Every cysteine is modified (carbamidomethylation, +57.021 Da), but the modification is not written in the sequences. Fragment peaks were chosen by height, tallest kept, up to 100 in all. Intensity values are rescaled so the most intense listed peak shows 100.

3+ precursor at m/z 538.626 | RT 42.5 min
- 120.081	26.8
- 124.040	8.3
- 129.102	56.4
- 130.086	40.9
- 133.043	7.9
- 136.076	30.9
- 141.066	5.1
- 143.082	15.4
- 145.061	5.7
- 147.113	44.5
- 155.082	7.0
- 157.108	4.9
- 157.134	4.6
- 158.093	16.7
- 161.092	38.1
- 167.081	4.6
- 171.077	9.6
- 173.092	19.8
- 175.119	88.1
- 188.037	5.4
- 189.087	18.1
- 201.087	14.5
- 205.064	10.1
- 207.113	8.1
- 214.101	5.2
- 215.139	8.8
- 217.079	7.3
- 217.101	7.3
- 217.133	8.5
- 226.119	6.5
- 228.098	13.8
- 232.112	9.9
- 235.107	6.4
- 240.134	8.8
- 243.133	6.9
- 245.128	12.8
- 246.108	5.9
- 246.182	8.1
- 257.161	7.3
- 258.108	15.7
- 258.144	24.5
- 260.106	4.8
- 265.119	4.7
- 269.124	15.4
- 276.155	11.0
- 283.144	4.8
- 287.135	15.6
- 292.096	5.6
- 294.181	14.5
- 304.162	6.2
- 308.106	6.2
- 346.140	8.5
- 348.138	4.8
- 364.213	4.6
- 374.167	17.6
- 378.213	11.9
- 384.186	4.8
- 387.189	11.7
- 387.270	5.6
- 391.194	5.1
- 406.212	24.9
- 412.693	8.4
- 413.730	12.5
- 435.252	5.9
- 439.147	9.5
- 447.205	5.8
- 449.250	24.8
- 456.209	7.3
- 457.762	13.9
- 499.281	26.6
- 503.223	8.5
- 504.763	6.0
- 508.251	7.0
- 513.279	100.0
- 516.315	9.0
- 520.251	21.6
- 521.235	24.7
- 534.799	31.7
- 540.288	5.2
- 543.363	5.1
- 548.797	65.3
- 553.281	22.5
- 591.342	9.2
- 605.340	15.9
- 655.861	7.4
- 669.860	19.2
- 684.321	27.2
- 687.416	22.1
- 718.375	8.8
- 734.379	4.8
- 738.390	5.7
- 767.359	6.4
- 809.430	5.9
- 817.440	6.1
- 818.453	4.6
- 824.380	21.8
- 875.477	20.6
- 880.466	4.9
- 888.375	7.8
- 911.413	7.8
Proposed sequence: RRLEAEAAQALEEK
Probability correct: 0.99
Calculated mass: 1612.8533 Da
Explained intensity: 32%
Backbone bonds with an ion: 9 of 13
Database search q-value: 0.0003
Protein: DNA-directed RNA polymerase subunit beta' (rpoC, Q73JJ8)
Observed mass: 1612.856 Da
Order not fixed by the main ion series: L3-E6
Assigned peaks: 513.279 b9 2+; 548.797 b10 2+; 129.102 y1-H2O; 147.113 y1; 130.086 y1-NH3; 449.250 b8 2+; 258.144 y2-H2O; 669.860 b12 2+; 605.340 b11 2+; 413.730 b7 2+; 378.213 b6 2+; 387.189 y3-H2O; 276.155 y2; 504.763 b9-NH3 2+; 809.430 b7-NH3; 738.390 b6-NH3; 540.288 b10-NH3 2+; 880.466 b8-NH3; 157.108 b2 2+; 734.379 b13 2+

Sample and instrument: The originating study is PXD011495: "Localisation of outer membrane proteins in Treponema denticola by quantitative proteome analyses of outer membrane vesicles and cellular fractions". The sample was sourced from Treponema denticola ATCC 35405. Experimental condition: strain: ATCC 35405. Digested with trypsin. MS2 spectra: HCD, acquired on Q Exactive.